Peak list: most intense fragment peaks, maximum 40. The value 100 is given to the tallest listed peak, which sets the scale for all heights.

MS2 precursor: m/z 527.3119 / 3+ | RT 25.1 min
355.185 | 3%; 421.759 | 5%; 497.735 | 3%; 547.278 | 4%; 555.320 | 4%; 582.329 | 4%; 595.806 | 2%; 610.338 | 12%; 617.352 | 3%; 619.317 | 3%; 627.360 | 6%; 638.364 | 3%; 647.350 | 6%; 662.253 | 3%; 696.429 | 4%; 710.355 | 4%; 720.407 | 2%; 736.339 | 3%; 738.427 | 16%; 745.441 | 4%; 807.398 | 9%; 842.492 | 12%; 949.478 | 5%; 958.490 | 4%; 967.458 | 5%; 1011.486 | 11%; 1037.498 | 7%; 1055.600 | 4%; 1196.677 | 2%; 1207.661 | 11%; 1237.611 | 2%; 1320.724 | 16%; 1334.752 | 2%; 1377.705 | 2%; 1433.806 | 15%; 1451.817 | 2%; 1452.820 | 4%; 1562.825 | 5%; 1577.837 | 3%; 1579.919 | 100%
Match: VRQPEKPKEDLLK [confident, 99%]
Mods: none; Mass error: +2.9 ppm; Bond coverage: 8 of 12; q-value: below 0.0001; Protein's organism: Homo sapiens; Observed mass: 1578.914 Da; Residues the ladder does not order: V1-Q3, P4-E5, E9-D10
Annotated peaks:
1579.919,prec
1320.724,b(11)
738.427,b(6)
1433.806,b(12)
610.338,b(5)
842.492,y(7)
1207.661,b(10)
421.759,y(7)(2+)
745.441,y(6)
617.352,y(5)
1196.677,y(10)
720.407,b(6)-H2O
595.806,b(10)-NH3(2+)

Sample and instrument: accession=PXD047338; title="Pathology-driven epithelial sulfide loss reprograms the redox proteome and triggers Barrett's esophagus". organism=Homo sapiens. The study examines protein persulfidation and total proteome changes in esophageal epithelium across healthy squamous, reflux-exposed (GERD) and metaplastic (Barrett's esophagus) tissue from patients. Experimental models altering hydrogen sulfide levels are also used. Recorded for this sample: material: esophageal biopsy. Digestion: trypsin. MS/MS acquired on timsTOF Pro 2.